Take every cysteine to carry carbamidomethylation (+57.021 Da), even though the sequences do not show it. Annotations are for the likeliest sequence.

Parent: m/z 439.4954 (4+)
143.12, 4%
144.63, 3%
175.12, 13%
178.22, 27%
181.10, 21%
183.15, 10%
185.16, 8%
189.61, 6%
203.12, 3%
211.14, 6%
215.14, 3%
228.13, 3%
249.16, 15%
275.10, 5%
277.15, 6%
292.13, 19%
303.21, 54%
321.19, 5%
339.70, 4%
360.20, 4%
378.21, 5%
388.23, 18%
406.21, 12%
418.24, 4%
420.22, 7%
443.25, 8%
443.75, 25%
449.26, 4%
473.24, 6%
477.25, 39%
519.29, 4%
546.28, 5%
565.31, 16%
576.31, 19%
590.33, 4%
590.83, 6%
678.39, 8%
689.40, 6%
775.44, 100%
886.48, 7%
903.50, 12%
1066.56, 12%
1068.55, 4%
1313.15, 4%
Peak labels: 175.12: y1, 183.15: internal PL-CO, 211.14: internal PL, 249.16: internal LY-CO, 277.15: internal LY, 292.13: internal YQ, 303.21: y2, 339.70: y5(2+), 378.21: a2, 388.23: y6(2+), 406.21: b2, 418.24: y3, 443.25: y7-H2O(2+), 443.75: y7-NH3(2+), 473.24: internal PLFD, 477.25: b3, 565.31: y4, 576.31: b4, 590.33: y9(2+), 590.83: y9(2+) iso1, 678.39: y5, 689.40: b5, 775.44: y6, 886.48: y7-NH3, 903.50: y7, 1066.56: y8
Call: K[GG]YAVLYQPLFDKR
Probability: 99%
Runners-up: nothing close
Modified residues: a diglycine remnant of ubiquitin on K1
Molecular formula: C83H127N21O21
Calculated mass: 1753.9515 Da
Backbone bonds with an ion: 11 of 12
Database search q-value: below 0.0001
Protein match: Nucleosome assembly protein 1-like 1 (NAP1L1, P55209)
Location: 105-117
Taxon: Homo sapiens
Neutral mass: 1753.952 Da
Residues the ladder does not order: K1-Y2

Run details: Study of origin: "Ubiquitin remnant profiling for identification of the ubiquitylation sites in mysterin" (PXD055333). The biological material was derived from Homo sapiens. Sample conditions: strain: HEK293T; material: cells; genotype: mysterin RING finger and ATPase mutant (H4014N/K2426A/K2775A) overexpression; extract: K-ε-GG ubiquitin remnant peptide enrichment. Enzyme used for proteolysis: trypsin. Run on Orbitrap Fusion Lumos, fragmented with HCD.